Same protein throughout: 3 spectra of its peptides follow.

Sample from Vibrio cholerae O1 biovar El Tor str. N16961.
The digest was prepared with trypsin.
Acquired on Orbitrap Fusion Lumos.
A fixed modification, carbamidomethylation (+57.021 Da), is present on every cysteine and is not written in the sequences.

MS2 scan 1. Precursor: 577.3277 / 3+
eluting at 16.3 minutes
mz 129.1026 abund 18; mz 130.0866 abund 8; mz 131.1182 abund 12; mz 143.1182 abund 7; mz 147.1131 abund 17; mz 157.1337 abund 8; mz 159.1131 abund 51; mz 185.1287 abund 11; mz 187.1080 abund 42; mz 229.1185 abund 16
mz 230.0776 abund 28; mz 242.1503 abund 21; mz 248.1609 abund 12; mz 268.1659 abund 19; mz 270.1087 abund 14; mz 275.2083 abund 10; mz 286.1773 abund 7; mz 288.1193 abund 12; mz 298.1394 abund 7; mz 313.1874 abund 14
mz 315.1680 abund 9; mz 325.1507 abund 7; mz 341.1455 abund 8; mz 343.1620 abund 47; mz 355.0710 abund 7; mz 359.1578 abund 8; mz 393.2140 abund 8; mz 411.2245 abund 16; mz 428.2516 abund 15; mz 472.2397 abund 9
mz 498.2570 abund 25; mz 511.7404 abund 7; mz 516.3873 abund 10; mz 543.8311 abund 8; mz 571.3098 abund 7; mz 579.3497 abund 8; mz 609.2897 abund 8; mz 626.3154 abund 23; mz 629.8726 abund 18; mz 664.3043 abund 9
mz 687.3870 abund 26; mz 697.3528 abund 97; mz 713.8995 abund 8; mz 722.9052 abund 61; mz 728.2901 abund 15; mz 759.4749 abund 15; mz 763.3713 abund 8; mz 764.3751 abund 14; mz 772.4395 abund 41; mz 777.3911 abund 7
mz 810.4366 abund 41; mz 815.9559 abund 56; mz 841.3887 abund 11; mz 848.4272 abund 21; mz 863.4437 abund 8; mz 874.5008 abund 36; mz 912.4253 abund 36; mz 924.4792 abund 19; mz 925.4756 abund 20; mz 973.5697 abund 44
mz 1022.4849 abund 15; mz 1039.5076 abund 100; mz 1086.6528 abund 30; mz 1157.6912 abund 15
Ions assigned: y1-H2O (129.1026), y1-NH3 (130.0866), y1 (147.1131), internal AL-CO (157.1337), a2 (159.1131), internal AL (185.1287), b2 (187.1080), b3-H2O (268.1659), internal ADT-H2O (270.1087), y2 (275.2083), b3 (286.1773), internal ADT (288.1193), internal ADTA (359.1578), b5 (472.2397), y4 (516.3873), y9++ (543.8311), y10++ (579.3497), b7-H2O (626.3154), y11++ (629.8726), y12++ (687.3870), y13-H2O++ (713.8995), y13++ (722.9052), y6 (759.4749), y14++ (772.4395), y15++ (815.9559), y7 (874.5008), y8 (973.5697), y9 (1086.6528), y10 (1157.6912)
Top candidate: VSVADTALVDQDKLKK
Assignment confidence: very strong
Probably mixed in: IDNIAQSYTK, charge 2, m/z 576.80; its peaks: b2 (229.1185), y2 (248.1609), b3 (343.1620), y3 (411.2245), y4 (498.2570), y6 (697.3528), y7 (810.4366), y8 (924.4792), y9 (1039.5076)

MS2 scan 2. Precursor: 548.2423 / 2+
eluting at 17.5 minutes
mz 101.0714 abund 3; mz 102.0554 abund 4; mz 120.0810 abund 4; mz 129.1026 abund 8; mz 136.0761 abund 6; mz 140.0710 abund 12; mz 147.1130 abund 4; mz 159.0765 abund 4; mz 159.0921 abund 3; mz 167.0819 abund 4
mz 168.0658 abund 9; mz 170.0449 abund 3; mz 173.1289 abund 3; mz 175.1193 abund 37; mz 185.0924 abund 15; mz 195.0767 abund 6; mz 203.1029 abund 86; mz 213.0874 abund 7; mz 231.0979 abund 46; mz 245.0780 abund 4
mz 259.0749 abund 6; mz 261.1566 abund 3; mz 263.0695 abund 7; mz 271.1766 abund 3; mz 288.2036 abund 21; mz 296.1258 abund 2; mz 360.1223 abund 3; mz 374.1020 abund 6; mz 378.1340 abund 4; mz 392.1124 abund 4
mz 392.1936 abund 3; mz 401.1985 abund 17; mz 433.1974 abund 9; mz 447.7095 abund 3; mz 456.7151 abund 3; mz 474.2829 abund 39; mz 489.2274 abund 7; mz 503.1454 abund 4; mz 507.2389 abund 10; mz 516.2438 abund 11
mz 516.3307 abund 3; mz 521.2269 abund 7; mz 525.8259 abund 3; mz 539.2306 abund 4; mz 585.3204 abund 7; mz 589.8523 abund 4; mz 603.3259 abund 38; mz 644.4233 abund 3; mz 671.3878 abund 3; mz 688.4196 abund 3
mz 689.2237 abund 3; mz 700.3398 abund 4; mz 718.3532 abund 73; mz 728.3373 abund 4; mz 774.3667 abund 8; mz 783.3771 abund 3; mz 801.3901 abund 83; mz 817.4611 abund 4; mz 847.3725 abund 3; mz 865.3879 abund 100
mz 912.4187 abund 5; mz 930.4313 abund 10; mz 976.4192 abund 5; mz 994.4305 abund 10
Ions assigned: imm(E) (102.0554), imm(W) (159.0921), y1 (175.1193), a2 (203.1029), b2-H2O (213.0874), b2 (231.0979), internal DE (245.0780), internal M[Oxidation]D (263.0695), y2-NH3 (271.1766), y2 (288.2036), b3-H2O (360.1223), internal EM[Oxidation]D-H2O (374.1020), b3 (378.1340), internal EM[Oxidation]D (392.1124), y6-CH4SO++ (401.1985), y6++ (433.1974), y3 (474.2829), p-CH4SO++ (516.2438), y4-H2O (585.3204), y4 (603.3259), y5-H2O (700.3398), y5 (718.3532), y6-CH4SO (801.3901), y6-H2O (847.3725), y6 (865.3879), y7-CH4SO (930.4313), y7-H2O (976.4192), y7 (994.4305)
Top candidate: TEM[Oxidation]DEWIR
Assignment confidence: very strong

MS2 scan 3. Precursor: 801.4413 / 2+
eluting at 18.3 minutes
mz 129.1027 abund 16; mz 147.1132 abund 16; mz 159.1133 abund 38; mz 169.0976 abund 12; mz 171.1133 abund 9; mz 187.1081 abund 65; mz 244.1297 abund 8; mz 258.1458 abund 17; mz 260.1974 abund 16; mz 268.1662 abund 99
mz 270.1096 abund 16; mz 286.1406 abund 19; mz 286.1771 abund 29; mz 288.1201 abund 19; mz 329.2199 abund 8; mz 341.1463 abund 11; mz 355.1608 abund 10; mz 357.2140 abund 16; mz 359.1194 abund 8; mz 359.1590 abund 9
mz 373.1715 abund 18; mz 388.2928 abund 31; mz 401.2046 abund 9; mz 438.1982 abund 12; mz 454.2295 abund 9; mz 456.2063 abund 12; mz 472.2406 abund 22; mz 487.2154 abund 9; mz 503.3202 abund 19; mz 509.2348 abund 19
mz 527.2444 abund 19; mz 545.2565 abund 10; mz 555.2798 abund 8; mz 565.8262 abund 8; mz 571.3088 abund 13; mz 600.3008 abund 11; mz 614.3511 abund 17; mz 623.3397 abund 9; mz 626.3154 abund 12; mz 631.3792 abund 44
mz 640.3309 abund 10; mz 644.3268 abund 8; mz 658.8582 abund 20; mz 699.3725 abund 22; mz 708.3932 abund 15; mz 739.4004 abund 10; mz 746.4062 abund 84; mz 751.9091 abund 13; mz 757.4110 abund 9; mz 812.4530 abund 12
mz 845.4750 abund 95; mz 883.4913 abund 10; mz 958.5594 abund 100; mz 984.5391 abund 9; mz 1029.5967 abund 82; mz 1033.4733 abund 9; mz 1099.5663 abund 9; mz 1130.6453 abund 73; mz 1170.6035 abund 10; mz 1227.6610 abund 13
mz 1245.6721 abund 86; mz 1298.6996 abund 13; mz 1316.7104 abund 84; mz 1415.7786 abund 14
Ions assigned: y1-H2O (129.1027), y1 (147.1132), a2 (159.1133), b2-H2O (169.0976), internal VA (171.1133), b2 (187.1081), internal DK (244.1297), internal SVA (258.1458), y2 (260.1974), b3-H2O (268.1662), internal ADT-H2O (270.1096), internal VAD (286.1406), b3 (286.1771), internal ADT (288.1201), a4 (329.2199), b4 (357.2140), internal DQD (359.1194), internal ADTA (359.1590), internal SVAD (373.1715), y3 (388.2928), internal DTAL (401.2046), b5-H2O (454.2295), b5 (472.2406), internal DQDK (487.2154), y4 (503.3202), b6-H2O (555.2798), y10++ (565.8262), y5-NH3 (614.3511), y11++ (623.3397), b7-H2O (626.3154), y5 (631.3792), b7 (644.3268), y12++ (658.8582), y13++ (708.3932), b8-H2O (739.4004), y6 (746.4062), y14++ (751.9091), b8 (757.4110), y7 (845.4750), y8 (958.5594), y9 (1029.5967), b11 (1099.5663), y10 (1130.6453), y11-H2O (1227.6610), y11 (1245.6721), y12-H2O (1298.6996), y12 (1316.7104), y13 (1415.7786)
Top candidate: VSVADTALVDQDKLK
Assignment confidence: very strong

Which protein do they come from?
PTS system glucose-specific EIICB component (VC_2013, Q9KQI5).

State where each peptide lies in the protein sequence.
VSVADTALVDQDKLK (449-463), VSVADTALVDQDKLKK (449-464), TEMDEWIR (490-497).

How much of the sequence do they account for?
covered=24; length=500 residues; coverage=5%